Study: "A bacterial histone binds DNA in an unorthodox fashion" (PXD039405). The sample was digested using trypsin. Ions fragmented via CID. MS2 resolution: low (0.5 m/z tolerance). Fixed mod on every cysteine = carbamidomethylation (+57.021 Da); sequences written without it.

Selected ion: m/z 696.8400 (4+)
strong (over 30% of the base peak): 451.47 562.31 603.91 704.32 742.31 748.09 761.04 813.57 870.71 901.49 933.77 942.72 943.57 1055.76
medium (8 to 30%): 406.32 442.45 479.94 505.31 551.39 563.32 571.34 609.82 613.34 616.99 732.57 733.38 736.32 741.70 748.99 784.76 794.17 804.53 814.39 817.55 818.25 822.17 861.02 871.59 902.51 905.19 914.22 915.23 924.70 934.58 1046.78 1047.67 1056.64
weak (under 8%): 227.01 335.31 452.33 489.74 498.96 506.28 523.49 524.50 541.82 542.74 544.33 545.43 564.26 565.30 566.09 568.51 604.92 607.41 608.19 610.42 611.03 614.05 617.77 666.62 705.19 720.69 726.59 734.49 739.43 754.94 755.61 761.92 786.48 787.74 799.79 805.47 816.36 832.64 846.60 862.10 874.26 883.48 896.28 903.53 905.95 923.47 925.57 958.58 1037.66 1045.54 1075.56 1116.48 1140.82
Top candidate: NSTIDREAHGHLYMNSGPEIGVASTK
Conf.: high, 99%
Also possible: none
Elemental formula: C117H186N36O41S; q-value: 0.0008; Order not fixed by the main ion series: N1-E7, A8-Y13, S24-K26
Labelled peaks: y(3) at 335.31; y(4) at 406.32; y(9)++ at 451.47; y(10)++ at 479.94; y(5) at 505.31; y(5) iso1 at 506.28; y(6)-H2O at 544.33; y(6) at 562.31; y(6) iso1 at 563.32; b(11)++ or b(16)+++ at 609.82; b(19)+++ at 704.32; b(13)++ at 748.09; b(21)+++ at 761.04; y(8)-H2O at 786.48; y(8) at 804.53; y(8) iso1 at 805.47; b(14)++ at 813.57; b(7) at 816.36; b(23)+++ at 817.55; b(15)++ at 870.71; y(9)-H2O at 883.48; y(9) at 901.49; y(9) iso1 at 902.51; b(16)-H2O++ at 905.19; b(16)++ at 914.22; b(17)++ at 942.72; y(10) at 958.58; y(11) at 1045.54; b(19)++ at 1055.76